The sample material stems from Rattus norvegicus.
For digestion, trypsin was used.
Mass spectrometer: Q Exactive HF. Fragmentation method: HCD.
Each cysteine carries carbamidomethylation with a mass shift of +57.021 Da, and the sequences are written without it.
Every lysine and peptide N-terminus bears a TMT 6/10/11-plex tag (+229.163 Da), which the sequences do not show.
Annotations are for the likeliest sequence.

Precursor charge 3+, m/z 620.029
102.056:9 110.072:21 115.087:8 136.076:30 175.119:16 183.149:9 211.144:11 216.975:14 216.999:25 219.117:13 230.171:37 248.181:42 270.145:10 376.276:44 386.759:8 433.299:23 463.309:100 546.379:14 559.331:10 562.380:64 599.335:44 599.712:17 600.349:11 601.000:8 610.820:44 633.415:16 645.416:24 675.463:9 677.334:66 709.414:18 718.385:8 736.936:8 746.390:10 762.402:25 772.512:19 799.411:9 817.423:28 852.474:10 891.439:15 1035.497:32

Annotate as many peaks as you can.
102.056 [immonium E] | 230.171 [intact tag] | 270.145 [int(PAT)] | 376.276 [y1] | 386.759 [y5 2+] | 463.309 [y2] | 562.380 [y3] | 675.463 [y4] | 746.390 [b5] | 772.512 [y5] | 799.411 [b6-H2O] | 817.423 [b6]

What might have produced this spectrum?
EQTASAPATPLVSK (prob. 99%)

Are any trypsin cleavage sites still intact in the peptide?
No, none.

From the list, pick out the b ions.
b5 and b6.

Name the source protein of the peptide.
Cordon-bleu WH2 repeat protein-like 1 (Cobll1, A0ABK0LX00), residues 325 to 338; it is shared, with other genes numbering 1.